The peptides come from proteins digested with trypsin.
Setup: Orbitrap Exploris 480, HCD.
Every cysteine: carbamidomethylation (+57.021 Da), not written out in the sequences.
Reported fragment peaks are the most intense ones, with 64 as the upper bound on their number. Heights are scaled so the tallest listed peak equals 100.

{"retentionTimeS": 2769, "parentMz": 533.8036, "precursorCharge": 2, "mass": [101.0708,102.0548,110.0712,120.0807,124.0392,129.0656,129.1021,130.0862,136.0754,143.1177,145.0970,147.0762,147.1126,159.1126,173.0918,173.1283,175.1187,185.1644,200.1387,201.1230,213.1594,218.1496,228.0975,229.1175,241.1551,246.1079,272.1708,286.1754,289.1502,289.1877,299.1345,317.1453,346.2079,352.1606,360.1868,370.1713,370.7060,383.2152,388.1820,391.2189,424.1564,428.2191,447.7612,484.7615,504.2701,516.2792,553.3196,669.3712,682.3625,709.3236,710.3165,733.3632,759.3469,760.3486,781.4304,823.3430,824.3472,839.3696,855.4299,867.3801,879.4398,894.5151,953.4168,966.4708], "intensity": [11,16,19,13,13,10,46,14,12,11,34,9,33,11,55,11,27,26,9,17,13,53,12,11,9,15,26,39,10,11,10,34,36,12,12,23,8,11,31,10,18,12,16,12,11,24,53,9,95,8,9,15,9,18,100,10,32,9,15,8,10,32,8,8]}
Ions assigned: y1 +R = 175.1187, y3 +AH = 383.2152, y5 +GL = 553.3196, y6 +E = 682.3625, y7 +V = 781.4304, y7^2 = 391.2189, y8 +I = 894.5151, y8^2 = 447.7612, b2 +TA = 173.0918, b3 +I = 286.1754, a2 = 145.0970, imm(E) = 102.0548, imm(H) = 110.0712
Best candidate: TAIVEGLAHR
Confidence: confident
PTMs: none
Calculated monoisotopic mass: 1065.5931 Da
Mass error: -0.4 ppm
Bond coverage: 6 of 9
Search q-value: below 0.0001
Precursor neutral mass: 1065.593 Da
Order not fixed by the main ion series: T1-A2, G6-L7, A8-H9